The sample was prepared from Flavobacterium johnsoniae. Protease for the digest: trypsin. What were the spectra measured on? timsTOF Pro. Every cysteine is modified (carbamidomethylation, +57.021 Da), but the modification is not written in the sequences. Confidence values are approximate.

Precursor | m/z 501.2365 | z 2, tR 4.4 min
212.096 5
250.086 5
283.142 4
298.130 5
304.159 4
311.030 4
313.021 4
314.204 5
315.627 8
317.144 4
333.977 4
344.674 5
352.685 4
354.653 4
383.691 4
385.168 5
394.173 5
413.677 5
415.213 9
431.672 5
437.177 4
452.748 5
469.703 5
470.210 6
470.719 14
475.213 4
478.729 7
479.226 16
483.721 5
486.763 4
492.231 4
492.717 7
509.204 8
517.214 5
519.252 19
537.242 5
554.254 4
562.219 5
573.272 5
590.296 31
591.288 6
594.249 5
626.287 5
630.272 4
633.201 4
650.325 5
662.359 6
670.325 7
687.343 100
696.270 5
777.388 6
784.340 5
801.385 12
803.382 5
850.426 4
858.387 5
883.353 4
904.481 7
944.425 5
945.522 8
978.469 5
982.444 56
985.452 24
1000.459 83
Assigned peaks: y2 +ER at 304.159, y4 +NT at 519.252, y6 +PA at 687.343, y7 +N at 801.385, b4-18 at 394.173, precursor-18^2 at 492.231, int(ANP) at 283.142
Proposed peptides:
  EANPANTER	0.99
Modifications: none; Chemical formula: C39H64N14O17; Mass error: +1.1 ppm; Matched intensity: 23%; Bond coverage: 4 of 8; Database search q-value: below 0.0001; Taxon: Flavobacterium johnsoniae